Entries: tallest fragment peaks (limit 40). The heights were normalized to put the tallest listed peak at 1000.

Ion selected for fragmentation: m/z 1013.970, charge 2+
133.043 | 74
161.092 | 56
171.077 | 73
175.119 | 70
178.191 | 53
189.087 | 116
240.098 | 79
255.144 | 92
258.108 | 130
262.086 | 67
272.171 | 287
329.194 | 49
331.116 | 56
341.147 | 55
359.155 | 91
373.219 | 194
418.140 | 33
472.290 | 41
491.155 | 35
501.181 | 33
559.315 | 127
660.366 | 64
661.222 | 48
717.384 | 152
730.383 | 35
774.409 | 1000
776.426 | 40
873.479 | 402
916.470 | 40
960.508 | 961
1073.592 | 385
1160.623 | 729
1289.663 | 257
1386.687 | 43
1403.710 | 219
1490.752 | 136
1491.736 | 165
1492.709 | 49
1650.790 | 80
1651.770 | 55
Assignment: TSSTC(cam)SNESLSVGGTSVTPR (prob. 0.99)
Chemical formula: C79H135N25O35S
Calculated mass: 2025.9273 Da
Intensity explained: 88%
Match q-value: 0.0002
Measured neutral mass: 2025.925 Da
Residues whose order the peaks leave open: T1-S2, S3-T4
Matched peaks: 133.043 (imm. C(cam)), 161.092 (a2), 171.077 (b2-H2O), 175.119 (y1), 189.087 (b2), 255.144 (y2-NH3), 258.108 (b3-H2O), 262.086 (internal TC(cam)), 272.171 (y2), 359.155 (b4-H2O), 373.219 (y3), 472.290 (y4), 491.155 (internal C(cam)SNE), 559.315 (y5), 660.366 (y6), 717.384 (y7), 774.409 (y8), 873.479 (y9), 960.508 (y10), 1073.592 (y11), 1160.623 (y12), 1289.663 (y13), 1386.687 (y14-NH3), 1403.710 (y14), 1490.752 (y15), 1650.790 (y16)

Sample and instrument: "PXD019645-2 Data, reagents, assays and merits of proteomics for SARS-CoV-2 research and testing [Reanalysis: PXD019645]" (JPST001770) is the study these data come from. The digesting enzyme was trypsin. Acquired on Orbitrap Fusion Lumos.